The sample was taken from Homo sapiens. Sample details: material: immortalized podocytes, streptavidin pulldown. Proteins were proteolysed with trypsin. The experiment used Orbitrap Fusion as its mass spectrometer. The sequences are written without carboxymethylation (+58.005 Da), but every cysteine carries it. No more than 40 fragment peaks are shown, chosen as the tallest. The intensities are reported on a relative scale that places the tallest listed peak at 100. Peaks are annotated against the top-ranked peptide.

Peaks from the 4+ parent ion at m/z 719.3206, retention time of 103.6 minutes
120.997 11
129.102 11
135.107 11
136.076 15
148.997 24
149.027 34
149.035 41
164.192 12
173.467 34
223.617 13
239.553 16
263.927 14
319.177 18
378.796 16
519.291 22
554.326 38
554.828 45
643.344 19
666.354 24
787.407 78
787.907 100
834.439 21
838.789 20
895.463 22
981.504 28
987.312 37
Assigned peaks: 319.177 (y(3)), 519.291 (y(5)), 787.407 (y(15)^2), 787.907 (y(15)^2 M+1), 834.439 (y(8)), 981.504 (y(9)), 987.312 (b(8))
Possible peptides: {"SNEHDDCQVTNPSTGHLFDLSSLSGR": 0.60}
Measured neutral mass: 2873.253 Da